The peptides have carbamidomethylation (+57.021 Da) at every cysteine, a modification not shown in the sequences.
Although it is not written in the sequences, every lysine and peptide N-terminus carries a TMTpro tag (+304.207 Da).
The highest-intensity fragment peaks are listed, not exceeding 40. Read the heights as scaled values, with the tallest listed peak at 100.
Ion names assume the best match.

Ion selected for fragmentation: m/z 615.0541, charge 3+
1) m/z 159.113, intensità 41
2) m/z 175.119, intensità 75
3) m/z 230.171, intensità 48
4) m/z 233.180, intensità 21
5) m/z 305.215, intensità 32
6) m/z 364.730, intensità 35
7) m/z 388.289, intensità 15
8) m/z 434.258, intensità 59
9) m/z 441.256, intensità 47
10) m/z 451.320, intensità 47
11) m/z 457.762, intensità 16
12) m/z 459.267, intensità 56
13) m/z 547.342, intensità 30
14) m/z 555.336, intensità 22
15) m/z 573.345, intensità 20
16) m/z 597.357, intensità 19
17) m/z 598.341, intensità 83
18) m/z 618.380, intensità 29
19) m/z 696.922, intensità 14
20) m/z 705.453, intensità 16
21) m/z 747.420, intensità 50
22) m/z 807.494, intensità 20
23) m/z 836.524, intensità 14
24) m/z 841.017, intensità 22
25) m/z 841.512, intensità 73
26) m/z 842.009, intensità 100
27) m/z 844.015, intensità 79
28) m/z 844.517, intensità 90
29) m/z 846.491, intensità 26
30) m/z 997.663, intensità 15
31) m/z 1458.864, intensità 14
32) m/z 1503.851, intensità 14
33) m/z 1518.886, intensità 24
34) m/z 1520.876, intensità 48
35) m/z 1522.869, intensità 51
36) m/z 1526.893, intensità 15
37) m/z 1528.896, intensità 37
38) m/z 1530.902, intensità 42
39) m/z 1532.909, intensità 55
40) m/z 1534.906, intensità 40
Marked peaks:
mz,ion
451.320,y1+ +K
997.663,y3+ +NK
705.453,y7++
434.258,b1+ +E
547.342,b2+ +I
618.380,b3+ +A
747.420,b4+ +E
846.491,b5+ +V
696.922,b7++ +NK
305.215,whole tag
Top candidate: EIAEVNKK (prob. 0.99)
Mods: only the fixed ones
Formula: C64[13C]21H146N14[15N]6O23
Mass error: +0.5 ppm
Share of listed intensity explained: 21%
Bonds covered: 6 of 7
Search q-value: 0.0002
Source protein: Mediator of RNA polymerase II transcription subunit 30 (MED30, Q96HR3)
Observed mass: 1842.140 Da

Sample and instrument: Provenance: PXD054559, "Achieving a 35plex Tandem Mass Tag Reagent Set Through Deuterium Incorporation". The sample under study is from Homo sapiens. Conditions of this sample: material: cells. The enzyme used for digestion was trypsin. Fragmentation was done with HCD.